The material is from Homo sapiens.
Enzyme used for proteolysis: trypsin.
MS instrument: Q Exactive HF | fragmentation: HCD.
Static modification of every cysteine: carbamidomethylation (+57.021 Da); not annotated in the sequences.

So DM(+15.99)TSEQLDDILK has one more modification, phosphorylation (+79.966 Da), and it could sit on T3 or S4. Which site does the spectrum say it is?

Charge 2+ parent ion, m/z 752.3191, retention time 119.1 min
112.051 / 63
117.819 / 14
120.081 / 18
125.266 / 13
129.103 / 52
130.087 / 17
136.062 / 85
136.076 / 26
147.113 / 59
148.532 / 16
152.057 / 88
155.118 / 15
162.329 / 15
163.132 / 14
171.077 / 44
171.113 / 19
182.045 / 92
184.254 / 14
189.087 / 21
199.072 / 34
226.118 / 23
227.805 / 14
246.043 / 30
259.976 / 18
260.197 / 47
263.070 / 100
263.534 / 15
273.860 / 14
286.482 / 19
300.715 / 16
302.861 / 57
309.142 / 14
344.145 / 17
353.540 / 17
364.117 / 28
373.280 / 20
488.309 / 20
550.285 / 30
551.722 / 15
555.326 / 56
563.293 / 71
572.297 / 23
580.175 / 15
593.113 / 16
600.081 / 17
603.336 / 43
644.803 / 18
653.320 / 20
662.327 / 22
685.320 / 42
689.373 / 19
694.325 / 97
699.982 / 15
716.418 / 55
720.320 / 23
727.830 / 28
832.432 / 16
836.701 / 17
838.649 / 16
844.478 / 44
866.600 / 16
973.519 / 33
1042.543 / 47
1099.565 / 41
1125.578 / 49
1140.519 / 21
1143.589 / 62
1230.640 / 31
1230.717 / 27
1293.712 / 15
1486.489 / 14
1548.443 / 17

b3 at 364.117 and y9 at 1140.519 can be matched with the modification on S4, but not with it on T3. The peptide is DM(+15.99)TS(+79.97)EQLDDILK, with the modification on S4.

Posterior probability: 99%
Interpreted peaks:
y1-H2O	129.103
y1-NH3	130.087
y1	147.113
b2-CH4SO	199.072
y2	260.197
b2	263.070
int LDD	344.145
b3	364.117
y3	373.280
y4	488.309
y10-H3PO4^2	572.297
y5	603.336
y6	716.418
prec-CH4SO^2	720.320
y7	844.478
y8	973.519
y9-H3PO4	1042.543
y9	1140.519
y10-H3PO4	1143.589